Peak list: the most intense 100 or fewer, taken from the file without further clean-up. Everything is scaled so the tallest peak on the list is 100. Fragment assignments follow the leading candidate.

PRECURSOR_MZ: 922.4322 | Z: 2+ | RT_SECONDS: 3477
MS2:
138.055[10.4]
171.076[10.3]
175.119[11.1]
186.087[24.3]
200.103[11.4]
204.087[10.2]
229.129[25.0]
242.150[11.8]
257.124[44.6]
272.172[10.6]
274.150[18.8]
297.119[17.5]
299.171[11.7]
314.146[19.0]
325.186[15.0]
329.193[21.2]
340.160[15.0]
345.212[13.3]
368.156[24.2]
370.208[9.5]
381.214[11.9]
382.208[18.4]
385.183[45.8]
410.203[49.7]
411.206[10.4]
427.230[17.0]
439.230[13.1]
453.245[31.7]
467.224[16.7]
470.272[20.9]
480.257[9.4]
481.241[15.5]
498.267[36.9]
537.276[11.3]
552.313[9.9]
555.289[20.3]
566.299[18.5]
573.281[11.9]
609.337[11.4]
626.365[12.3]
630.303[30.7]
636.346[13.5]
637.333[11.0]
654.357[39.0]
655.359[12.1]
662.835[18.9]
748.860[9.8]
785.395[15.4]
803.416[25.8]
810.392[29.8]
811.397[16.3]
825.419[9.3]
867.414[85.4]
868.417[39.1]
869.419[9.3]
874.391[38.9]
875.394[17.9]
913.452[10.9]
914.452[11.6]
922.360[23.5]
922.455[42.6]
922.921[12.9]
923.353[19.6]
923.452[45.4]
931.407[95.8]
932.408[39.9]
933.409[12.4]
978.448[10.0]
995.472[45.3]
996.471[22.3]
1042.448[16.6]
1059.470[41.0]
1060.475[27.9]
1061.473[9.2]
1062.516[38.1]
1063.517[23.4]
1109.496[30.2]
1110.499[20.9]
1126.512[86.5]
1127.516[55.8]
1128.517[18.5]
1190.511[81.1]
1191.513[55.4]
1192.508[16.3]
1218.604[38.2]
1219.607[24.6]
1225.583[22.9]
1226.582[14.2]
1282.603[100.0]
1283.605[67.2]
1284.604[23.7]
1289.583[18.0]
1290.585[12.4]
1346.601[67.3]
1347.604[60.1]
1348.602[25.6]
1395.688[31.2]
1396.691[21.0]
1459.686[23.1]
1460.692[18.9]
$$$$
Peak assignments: 175.119 (y1 +R), 272.172 (y2 +P), 329.193 (y3 +G), 573.281 (y5 +PM[Oxidation]), 630.303 (y6 +G), 874.391 (y8 +PM[Oxidation]), 931.407 (y9 +G), 1059.470 (y10 +Q), 1190.511 (y11 +M), 1289.583 (y12 +V), 1346.601 (y13 +G), 1459.686 (y14 +L), 186.087 (b3 +AGG), 257.124 (b4 +A), 385.183 (b5 +Q), 498.267 (b6 +L), 555.289 (b7 +G), 654.357 (b8 +V), 785.395 (b9 +M), 913.452 (b10 +Q), 810.392 (y8-64), 867.414 (y9-64), 995.472 (y10-64), 1042.448 (y10-17), 1126.512 (y11-64), 1225.583 (y12-64), 1282.603 (y13-64), 1395.688 (y14-64), 368.156 (b5-17), 480.257 (b6-18), 481.241 (b6-17), 537.276 (b7-18), 636.346 (b8-18), 637.333 (b8-17), 229.129 (a4), 470.272 (a6), 626.365 (a8), 200.103 (internal AQ), 242.150 (internal QL), 299.171 (internal QLG), 314.146 (internal GGAQ), 370.208 (internal GAQL), 655.359 (b8 isotope), 811.397 (y8-64 isotope), 868.417 (y9-64 isotope), 869.419 (y9-64 2nd isotope), 875.394 (y8 isotope), 914.452 (b10 isotope), 932.408 (y9 isotope), 933.409 (y9 2nd isotope), 996.471 (y10-64 isotope), 1060.475 (y10 isotope), 1061.473 (y10 2nd isotope), 1127.516 (y11-64 isotope), 1128.517 (y11-64 2nd isotope), 1191.513 (y11 isotope), 1192.508 (y11 2nd isotope), 1226.582 (y12-64 isotope), 1283.605 (y13-64 isotope), 1284.604 (y13-64 2nd isotope), 1290.585 (y12 isotope), 1347.604 (y13 isotope), 1348.602 (y13 2nd isotope), 1396.691 (y14-64 isotope), 1460.692 (y14 isotope)
Interpretation: AGGAQLGVMQGPM[Oxidation]GPM[Oxidation]GPR
Probability: 0.99
Alternative assignments: -
Modified residues: oxidation on M13 and oxidation on M16 | Elemental formula: C75H126N24O24S3 | Theoretical neutral mass: 1842.8539 Da | Error: -2.2 ppm | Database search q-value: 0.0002 | Neutral mass: 1842.850 Da | Residues the ladder does not order: A1-G3, P12-M13, P15-M16

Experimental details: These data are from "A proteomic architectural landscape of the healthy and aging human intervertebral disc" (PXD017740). Organism: Homo sapiens. Experimental condition: material: intervertebral disc; extract: 4M guanidine hydrochloride extract, tryptic peptides; fraction: high pH reversed-phase fraction 2. Digest: trypsin. Mass spectrometer: Orbitrap Fusion Lumos. Fragmentation method: HCD.